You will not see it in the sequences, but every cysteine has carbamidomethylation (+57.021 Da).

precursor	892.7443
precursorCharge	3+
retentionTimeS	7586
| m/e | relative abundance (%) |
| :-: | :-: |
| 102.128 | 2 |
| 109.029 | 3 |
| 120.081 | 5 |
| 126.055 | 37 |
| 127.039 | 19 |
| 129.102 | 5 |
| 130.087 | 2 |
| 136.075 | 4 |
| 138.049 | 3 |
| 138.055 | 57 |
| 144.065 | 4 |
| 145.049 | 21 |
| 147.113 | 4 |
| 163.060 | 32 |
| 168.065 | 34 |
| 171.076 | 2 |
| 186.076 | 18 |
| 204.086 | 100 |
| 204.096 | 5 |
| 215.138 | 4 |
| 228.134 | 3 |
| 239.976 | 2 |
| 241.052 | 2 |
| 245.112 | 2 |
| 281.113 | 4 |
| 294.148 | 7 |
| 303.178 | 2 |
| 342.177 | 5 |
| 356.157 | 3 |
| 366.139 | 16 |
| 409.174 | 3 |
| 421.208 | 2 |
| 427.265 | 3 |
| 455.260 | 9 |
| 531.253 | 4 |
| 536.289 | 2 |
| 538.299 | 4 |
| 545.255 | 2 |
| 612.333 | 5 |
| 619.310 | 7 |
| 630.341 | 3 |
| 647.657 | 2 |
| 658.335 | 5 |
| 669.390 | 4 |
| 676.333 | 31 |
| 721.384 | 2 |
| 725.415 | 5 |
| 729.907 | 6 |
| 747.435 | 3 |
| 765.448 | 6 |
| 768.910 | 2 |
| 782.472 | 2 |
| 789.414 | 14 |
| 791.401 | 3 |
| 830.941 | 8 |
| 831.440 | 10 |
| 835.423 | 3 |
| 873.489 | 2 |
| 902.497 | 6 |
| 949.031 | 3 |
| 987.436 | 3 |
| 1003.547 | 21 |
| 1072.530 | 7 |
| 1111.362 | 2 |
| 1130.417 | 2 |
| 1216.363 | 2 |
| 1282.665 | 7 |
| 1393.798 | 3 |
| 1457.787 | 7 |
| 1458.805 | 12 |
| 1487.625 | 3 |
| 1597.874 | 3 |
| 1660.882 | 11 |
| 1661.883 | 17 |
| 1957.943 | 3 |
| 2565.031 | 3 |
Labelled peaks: none made
Proposed peptide: unknown
Measured neutral mass: 2675.211 Da

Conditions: Taxon: Homo sapiens. Conditions of this sample: material: brain; extract: sarkosyl-insoluble fraction; clinical group: Parkinson's disease; method: label-free LC-MS/MS, Q Exactive Plus. The proteins had been digested by trypsin. Fragmentation: HCD.